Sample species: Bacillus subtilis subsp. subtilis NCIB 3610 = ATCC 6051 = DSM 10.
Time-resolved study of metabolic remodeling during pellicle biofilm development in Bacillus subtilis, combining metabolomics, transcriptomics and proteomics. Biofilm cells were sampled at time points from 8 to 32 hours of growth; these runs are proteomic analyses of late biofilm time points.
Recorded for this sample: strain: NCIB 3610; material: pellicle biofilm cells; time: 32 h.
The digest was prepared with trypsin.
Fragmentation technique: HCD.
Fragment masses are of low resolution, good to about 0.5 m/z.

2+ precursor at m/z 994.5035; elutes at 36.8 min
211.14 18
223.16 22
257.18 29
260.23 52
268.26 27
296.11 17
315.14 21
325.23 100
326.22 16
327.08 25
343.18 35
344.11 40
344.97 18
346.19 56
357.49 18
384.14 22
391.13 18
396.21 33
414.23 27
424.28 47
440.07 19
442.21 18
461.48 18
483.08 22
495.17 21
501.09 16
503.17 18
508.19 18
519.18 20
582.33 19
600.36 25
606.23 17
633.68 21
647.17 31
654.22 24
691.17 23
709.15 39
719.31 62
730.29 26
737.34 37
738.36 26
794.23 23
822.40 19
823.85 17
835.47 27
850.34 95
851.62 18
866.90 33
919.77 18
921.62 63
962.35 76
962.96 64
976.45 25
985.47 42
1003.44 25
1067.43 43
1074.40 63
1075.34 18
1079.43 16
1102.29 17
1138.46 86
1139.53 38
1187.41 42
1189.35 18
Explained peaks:
- 260.23: y2
- 315.14: a4
- 325.23: b4-H2O
- 343.18: b4
- 391.13: y3
- 414.23: a5
- 424.28: b5-H2O
- 442.21: b5
- 495.17: b6-H2O
- 519.18: y4
- 582.33: b7-H2O
- 600.36: b7
- 647.17: y5
- 719.31: b8-H2O
- 737.34: b8
- 794.23: y6
- 850.34: b9
- 866.90: y16(2+)
- 921.62: b10 or b18(2+)
- 985.47: parent-H2O(2+)
- 1067.43: y9
- 1079.43: b12
- 1138.46: y10
- 1139.53: y10 13C
Top hit: GVVSVASHIAGTDM(+15.99)QQMIK 0.99
Modifications: oxidation on M14; Chemical formula: C83H142N24O28S2; Monoisotopic mass: 1986.9867 Da; Mass error: +2.9 ppm; Explained intensity: 47%; Bonds covered: 13 of 18; Taxon: Bacillus subtilis; Neutral mass: 1986.992 Da